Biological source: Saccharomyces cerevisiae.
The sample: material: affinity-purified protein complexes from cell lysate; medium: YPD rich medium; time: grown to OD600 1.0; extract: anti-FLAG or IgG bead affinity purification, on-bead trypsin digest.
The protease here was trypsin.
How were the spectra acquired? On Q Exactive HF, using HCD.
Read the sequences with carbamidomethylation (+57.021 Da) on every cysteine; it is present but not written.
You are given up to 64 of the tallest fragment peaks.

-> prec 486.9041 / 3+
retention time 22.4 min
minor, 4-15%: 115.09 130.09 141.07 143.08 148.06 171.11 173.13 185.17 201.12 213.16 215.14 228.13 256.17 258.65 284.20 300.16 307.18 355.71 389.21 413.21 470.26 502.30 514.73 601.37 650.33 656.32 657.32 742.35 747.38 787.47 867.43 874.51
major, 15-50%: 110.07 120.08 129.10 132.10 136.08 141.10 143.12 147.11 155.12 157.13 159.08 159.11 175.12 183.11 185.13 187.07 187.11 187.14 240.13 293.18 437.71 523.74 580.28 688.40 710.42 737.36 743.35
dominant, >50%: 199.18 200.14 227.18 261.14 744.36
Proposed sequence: DALLGDHSNFVRD, probability 0.95
PTMs: none
Bond coverage: 8 of 12
Protein match: Glucose-6-phosphate 1-dehydrogenase (ZWF1, P11412)
Residues: 425-437
Assigned peaks:
389.21: y_3
650.33: y_5
737.36: y_6
437.71: y_7^2
523.74: y_9^2
580.28: y_10^2
187.07: b_2
300.16: b_3
470.26: b_5
514.73: y_9-18^2
159.08: a_2
284.20: internal LLG
110.07: Imm-H
120.08: Imm-F